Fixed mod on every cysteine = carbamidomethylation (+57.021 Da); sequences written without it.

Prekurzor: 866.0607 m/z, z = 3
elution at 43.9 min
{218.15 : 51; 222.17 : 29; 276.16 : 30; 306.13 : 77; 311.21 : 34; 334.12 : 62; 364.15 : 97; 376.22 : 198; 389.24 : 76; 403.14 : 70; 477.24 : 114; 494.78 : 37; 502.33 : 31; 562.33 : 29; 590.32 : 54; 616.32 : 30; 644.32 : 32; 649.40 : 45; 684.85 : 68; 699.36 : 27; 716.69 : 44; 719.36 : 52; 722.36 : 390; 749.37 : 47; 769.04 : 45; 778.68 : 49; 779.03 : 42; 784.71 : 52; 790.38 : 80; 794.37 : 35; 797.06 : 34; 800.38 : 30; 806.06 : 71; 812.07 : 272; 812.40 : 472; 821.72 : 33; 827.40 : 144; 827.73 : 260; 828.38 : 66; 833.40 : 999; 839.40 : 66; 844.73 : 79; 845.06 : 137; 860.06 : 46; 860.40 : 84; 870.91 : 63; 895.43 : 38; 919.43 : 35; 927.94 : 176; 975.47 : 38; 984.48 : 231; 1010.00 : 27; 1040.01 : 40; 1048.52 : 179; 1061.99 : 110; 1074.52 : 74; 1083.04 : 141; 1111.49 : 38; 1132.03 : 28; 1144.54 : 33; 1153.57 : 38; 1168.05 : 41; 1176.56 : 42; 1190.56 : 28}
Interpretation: M[Oxidation]WS[Phospho]KLNNEEHNELREVDGTAK
Confidence in the match: leaning
Not ruled out: MW[Oxidation]S[Phospho]KLNNEEHNELREVDGTAK (doubtful)
Labelled peaks (best match):
218.15: y2
376.22: y4
590.32: y6
719.36: y7
494.78: y9 2+
616.32: y11 2+
684.85: y12 2+
749.37: y13 2+
870.91: y15 2+
927.94: y16 2+
984.48: y17 2+
1048.52: y18 2+
699.36: y18 3+
1132.03: y19 2+
334.12: b2
919.43: y16-NH3 2+
975.47: y17-H2O 2+
1040.01: y18-NH3 2+
1083.04: y19-H3PO4 2+
403.14: b3-H3PO4
644.32: b5-H3PO4
1061.99: b17-H3PO4 2+
306.13: a2
833.40: prec-H3PO4 3+
844.73: prec-CH4SO 3+
860.06: prec-H2O 3+
845.06: prec-CH4SO 3+ 13C
860.40: prec-H2O 3+ 13C

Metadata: The sample was taken from Homo sapiens. Sample conditions: strain: HEK293T; material: cells; genotype: overexpression of Flag-tagged human RIPK1; treatment: anti-Flag pull-down of Flag-RIPK1; extract: anti-Flag immunoprecipitate, in-gel tryptic digest. The enzyme used for digestion was trypsin. The spectra come from Orbitrap Fusion, and fragmentation was by HCD.